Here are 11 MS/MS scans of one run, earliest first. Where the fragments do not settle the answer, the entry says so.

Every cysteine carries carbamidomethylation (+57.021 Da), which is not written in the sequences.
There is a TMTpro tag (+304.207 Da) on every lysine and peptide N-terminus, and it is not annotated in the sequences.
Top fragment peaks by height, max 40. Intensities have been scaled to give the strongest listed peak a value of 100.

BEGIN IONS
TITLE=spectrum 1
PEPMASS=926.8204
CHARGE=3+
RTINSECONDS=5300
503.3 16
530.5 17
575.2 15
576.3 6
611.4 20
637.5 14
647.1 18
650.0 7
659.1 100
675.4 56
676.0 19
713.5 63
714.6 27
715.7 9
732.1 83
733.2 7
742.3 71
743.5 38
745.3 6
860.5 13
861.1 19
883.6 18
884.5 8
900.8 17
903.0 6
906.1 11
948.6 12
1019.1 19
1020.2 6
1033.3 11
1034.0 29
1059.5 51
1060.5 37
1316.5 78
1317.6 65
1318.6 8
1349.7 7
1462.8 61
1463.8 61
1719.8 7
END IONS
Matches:
#1 VVPLP(ox)GPP(ox)GAAGLP(ox)GSP(ox)GFP(ox)GPQGDR (very low, 35%)
#2 another sequence or form (moderate, 65%)
Observed mass: 2777.439 Da
Assigned peaks:
503.3 b2
530.5 y10++
611.4 b10++ or y6-H2O
647.1 b11++
650.0 y13-H2O++
659.1 y13++
675.4 b12++
713.5 b4
714.6 b4 iso1
732.1 b13++
742.3 y7
743.5 y7 iso1
860.5 b16++
883.6 b6
884.5 b6 iso1
948.6 y20++
1019.1 b19++
1034.0 y22++
1059.5 y10
1060.5 y10 iso1
1316.5 y13
1317.6 y13 iso1
1349.7 b12
1462.8 b13
1463.8 b13 iso1
1719.8 b16

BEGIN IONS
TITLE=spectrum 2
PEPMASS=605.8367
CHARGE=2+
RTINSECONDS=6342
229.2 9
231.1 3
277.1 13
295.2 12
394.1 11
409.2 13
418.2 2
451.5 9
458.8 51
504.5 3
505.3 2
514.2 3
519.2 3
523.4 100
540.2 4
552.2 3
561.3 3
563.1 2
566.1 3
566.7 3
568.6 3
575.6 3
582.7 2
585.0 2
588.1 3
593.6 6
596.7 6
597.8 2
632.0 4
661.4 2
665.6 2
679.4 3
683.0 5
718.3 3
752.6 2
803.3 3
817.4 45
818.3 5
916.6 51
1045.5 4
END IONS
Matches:
#1 LNEGVVEF (very high, 99%)
Source protein: Serine/arginine-rich splicing factor 5 (Srsf5, O35326)
Observed mass: 1209.659 Da
Assigned peaks:
277.1 y2-H2O
295.2 y2
394.1 y3
418.2 b1
514.2 b2-H2O
596.7 prec-H2O++
679.4 y6
718.3 b4
817.4 b5
818.3 b5 iso1
916.6 b6
1045.5 b7

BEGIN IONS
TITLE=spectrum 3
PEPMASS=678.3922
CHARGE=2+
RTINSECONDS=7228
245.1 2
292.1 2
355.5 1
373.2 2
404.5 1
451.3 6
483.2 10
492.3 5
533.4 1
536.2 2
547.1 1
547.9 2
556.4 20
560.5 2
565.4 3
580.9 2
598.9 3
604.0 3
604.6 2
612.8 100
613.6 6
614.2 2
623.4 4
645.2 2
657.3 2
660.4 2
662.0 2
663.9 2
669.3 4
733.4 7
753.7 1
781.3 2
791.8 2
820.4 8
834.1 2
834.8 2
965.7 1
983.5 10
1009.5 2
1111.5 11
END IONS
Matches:
#1 VESLSYQLL (very high, 99%)
Source protein: Lamin-B2 (Lmnb2, P21619)
Observed mass: 1354.770 Da
Assigned peaks:
373.2 y3
533.4 b2
623.4 y5
669.3 prec-H2O++
733.4 b4
820.4 b5
983.5 b6
1111.5 b7

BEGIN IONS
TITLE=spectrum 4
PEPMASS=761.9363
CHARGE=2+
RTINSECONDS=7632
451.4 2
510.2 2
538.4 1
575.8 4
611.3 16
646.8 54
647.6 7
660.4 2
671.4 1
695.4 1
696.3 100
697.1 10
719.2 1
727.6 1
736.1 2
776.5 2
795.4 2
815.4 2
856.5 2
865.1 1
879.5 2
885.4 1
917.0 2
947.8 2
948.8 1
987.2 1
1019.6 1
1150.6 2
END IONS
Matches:
#1 VGAGAPVYMAAVL (high, 90%)
Observed mass: 1521.858 Da
Assigned peaks:
660.4 b5

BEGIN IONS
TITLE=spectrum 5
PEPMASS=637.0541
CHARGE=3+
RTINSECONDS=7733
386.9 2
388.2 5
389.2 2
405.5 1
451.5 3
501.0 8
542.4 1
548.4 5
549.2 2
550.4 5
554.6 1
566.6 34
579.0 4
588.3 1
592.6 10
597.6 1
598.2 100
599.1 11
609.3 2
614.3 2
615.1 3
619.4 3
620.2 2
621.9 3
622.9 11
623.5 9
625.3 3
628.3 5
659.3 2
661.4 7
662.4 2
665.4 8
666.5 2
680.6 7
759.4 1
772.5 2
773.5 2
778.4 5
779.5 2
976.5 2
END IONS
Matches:
#1 IQLINNMLDKV (high, 90%)
Source protein: Phosphoglycerate kinase 1 (Pgk1, P09411)
Observed mass: 1908.140 Da
Assigned peaks:
501.0 b6++
550.4 y2
566.6 b7++
622.9 b8++
665.4 y3
666.5 y3 iso1
680.6 b9++
772.5 b4
778.4 y4
779.5 y4 iso1

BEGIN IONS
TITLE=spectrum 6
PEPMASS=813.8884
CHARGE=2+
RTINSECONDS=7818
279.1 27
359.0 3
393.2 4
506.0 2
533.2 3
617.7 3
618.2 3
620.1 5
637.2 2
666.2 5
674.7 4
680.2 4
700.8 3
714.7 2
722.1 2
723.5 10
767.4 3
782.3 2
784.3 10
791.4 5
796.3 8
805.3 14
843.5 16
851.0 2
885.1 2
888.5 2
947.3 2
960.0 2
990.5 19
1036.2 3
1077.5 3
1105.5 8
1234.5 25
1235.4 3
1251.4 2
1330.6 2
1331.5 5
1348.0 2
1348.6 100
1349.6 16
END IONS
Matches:
#1 IDFYFDENPY (very high, 99%)
Observed mass: 1625.762 Da
Assigned peaks:
279.1 y2
393.2 y3
533.2 b2
620.1 y5-NH3
637.2 y5
680.2 b3
784.3 y6
843.5 b4
947.3 y7
990.5 b5
1105.5 b6
1234.5 b7
1235.4 b7 iso1
1330.6 b8-H2O
1331.5 b8-NH3
1348.6 b8
1349.6 b8 iso1

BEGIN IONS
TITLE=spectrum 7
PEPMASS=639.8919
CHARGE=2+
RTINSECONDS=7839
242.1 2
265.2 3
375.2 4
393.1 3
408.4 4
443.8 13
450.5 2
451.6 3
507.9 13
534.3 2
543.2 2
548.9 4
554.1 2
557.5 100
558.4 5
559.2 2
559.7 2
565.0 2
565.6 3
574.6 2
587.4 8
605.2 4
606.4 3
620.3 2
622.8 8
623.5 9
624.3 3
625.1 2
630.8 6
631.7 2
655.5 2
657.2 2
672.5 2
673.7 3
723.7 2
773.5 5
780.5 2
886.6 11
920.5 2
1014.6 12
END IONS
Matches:
#1 ILQNIQVF (moderate, 80%)
#2 another sequence or form (very low, 20%)
Observed mass: 1277.769 Da
Assigned peaks:
265.2 y2
375.2 y3-H2O
773.5 b4
886.6 b5
1014.6 b6

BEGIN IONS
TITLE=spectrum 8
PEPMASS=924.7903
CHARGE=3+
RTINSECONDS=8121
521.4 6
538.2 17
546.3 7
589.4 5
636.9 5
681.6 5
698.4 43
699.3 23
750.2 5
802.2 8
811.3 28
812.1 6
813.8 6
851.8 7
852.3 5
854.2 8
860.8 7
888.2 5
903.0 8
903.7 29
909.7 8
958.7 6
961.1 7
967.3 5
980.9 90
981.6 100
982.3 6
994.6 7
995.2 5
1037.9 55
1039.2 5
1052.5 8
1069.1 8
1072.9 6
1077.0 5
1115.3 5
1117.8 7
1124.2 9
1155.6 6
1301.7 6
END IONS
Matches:
#1 GLADFWCFECEQLICSK as its M+1 isotope (high, 90%)
Observed mass: 2771.349 Da (M+1 peak)
Assigned peaks:
538.2 y2
546.3 b3
698.4 y3
699.3 y3 iso1
811.3 y4
980.9 b13++
982.3 y12++
994.6 b6
1037.9 b14++
1052.5 y6
1301.7 b8

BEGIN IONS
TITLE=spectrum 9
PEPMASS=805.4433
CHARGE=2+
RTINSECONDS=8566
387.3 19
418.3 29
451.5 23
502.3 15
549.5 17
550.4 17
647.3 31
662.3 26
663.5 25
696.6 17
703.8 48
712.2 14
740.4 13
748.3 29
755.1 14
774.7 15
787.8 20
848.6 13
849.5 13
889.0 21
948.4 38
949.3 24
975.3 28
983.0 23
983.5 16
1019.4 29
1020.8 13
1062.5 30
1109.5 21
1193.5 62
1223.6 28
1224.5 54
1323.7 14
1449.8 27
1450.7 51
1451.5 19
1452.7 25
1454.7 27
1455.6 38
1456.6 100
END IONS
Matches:
#1 LMLWMEDVIR (moderate, 80%)
#2 another sequence or form (very low, 20%)
Observed mass: 1608.872 Da
Assigned peaks:
387.3 y3
418.3 b1
502.3 y4
549.5 b2
662.3 b3
848.6 b4
948.4 y7
949.3 y7 iso1
1223.6 b7

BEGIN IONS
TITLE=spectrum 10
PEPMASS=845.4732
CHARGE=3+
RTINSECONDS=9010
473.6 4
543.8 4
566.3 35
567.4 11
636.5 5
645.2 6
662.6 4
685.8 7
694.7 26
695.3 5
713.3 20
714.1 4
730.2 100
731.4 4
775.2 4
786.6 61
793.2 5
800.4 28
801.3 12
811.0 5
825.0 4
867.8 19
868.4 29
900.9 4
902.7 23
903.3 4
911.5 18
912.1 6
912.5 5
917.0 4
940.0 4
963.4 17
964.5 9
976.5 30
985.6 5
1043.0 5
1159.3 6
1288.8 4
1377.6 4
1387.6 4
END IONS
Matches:
#1 AGLSIGQDIEVALYSFDK (high, 90%)
Source protein: Vesicle-fusing ATPase (Nsf, P46460)
Observed mass: 2533.398 Da
Assigned peaks:
566.3 y2
567.4 y2 iso1
694.7 b11++
695.3 y3-H2O
713.3 y3
714.1 y3 iso1
730.2 b12++
786.6 b13++
800.4 y4
801.3 y4 iso1
868.4 b14++
902.7 b15-H2O++ or b15-NH3++
911.5 b15++
963.4 y5
964.5 y5 iso1
976.5 b16-H2O++ or b16-NH3++
1387.6 b11

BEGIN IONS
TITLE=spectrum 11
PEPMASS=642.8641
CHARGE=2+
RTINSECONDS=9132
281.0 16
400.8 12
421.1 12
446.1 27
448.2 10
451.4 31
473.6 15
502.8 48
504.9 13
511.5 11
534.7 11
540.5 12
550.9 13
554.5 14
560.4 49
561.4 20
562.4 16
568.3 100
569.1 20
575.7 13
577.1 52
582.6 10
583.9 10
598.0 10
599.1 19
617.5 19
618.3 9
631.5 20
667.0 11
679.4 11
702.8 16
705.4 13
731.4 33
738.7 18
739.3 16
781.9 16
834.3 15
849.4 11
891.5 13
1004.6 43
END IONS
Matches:
#1 LSLLCIDF (moderate, 80%)
#2 another sequence or form (very low, 20%)
Observed mass: 1283.714 Da
Assigned peaks:
281.0 y2
731.4 b4
849.4 y7-H2O
891.5 b5
1004.6 b6

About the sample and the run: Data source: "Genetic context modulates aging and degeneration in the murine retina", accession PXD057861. Sample: Mus musculus. Recorded for this sample: material: retina; mixed conditions: nine mouse strains at 4, 12 and 18 months, both sexes, plus pooled carrier channel. Enzymatic digestion was performed using trypsin. MS instrument: Orbitrap Eclipse | fragmentation: CID. Low-resolution MS/MS; allow 0.5 m/z on fragment masses.